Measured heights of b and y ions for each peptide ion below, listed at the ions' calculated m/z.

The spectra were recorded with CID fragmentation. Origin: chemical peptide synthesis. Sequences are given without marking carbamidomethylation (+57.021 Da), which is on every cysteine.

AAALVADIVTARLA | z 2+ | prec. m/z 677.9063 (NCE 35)
203.1390 7 y2
214.1186 2 b3
327.2027 4 b4
359.2401 21 y3
426.2711 11 b5
430.2773 15 y4
497.3082 7 b6
514.8086 1 y10^2
531.3250 19 y5
571.3506 8 y11^2
576.8404 100 b12^2
606.8691 10 y12^2
612.3351 15 b7
630.3933 27 y6
633.3824 97 b13^2
642.3877 26 y13^2
725.4192 21 b8
743.4774 7 y7
824.4876 19 b9
858.5043 7 y8
925.5353 11 b10
929.5414 11 y9
996.5724 11 b11
1028.6099 7 y10
1152.6736 60 b12

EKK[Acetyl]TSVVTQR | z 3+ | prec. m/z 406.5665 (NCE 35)
175.1190 15 y1
202.6162 9 y3^2
252.1505 60 y4^2
301.6847 6 y5^2
303.1775 13 y2
308.6687 4 b5^2
345.2007 5 y6^2
358.2029 23 b6^2
395.7245 3 y7^2
404.2252 4 y3
458.2609 5 b8^2
480.7773 2 y8^2
503.2936 100 y4
522.2902 4 b9^2
529.2980 4 b4
544.8248 3 y9^2
602.3621 5 y5
616.3301 2 b5
715.3985 10 b6

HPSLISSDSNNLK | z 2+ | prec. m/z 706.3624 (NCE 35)
235.1190 51 b2
260.1969 2 y2
374.2398 2 y3
419.2087 1 b8^2
432.7065 2 y8^2
435.2350 4 b4
462.7247 9 b9^2
488.2827 4 y4
489.2485 2 y9^2
519.7462 3 b10^2
545.7906 4 y10^2
548.3191 10 b5
575.3148 30 y5
576.7676 10 b11^2
589.3066 6 y11^2
633.3097 16 b12^2
635.3511 6 b6
637.8329 90 y12^2
690.3417 11 y6
777.3737 11 y7
837.4101 15 b8
864.4058 27 y8
924.4421 3 b9
977.4898 17 y9
1038.4851 4 b10
1090.5739 16 y10
1152.5280 7 b11
1177.6060 100 y11
1265.6121 11 b12
1274.6587 9 y12

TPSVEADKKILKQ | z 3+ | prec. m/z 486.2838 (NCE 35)
147.0764 6 y1
199.1077 13 b2
275.1714 3 y2
286.1397 1 b3
315.2209 9 y5^2
379.2683 100 y6^2
385.2082 3 b4
388.2554 4 y3
414.7085 6 b8^2
436.7818 3 y7^2
472.3004 24 y8^2
478.7560 4 b9^2
501.3395 10 y4
514.2507 4 b5
535.2980 3 b10^2
536.8217 22 y9^2
586.3559 12 y10^2
591.8401 7 b11^2
629.4344 88 y5
655.8876 56 b12^2
678.3983 37 y12^2
700.3148 41 b7
757.5294 3 y6
828.4098 3 b8
872.5564 3 y7

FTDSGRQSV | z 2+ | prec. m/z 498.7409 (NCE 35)
205.1183 5 y2
249.1234 34 b2
333.1768 1 y3
364.1503 9 b3
374.6828 4 y7^2
396.6854 2 b7^2
425.2067 6 y8^2
440.2014 24 b8^2
451.1823 8 b4
489.2780 67 y4
546.2994 21 y5
633.3315 28 y6
664.3049 5 b6
748.3584 100 y7
792.3635 10 b7
849.4061 10 y8
879.3955 3 b8

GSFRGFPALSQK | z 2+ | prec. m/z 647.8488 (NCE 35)
275.1714 8 y2
292.1292 2 b3
326.6637 2 b6^2
362.2034 48 y3
375.1901 6 b7^2
395.7265 2 y7^2
410.7086 10 b8^2
424.2372 2 y8^2
448.2303 13 b4
467.2507 18 b9^2
475.2875 21 y4
502.2878 6 y9^2
505.2518 11 b5
510.7667 4 b10^2
546.3246 9 y5
574.7960 8 b11^2
575.8220 13 y10^2
619.3380 59 y11^2
643.3774 3 y6
652.3202 11 b6
749.3729 7 b7
790.4457 4 y7
820.4100 57 b8
847.4672 18 y8
933.4941 100 b9
1003.5684 7 y9
1020.5261 43 b10
1148.5847 45 b11
1150.6367 5 y10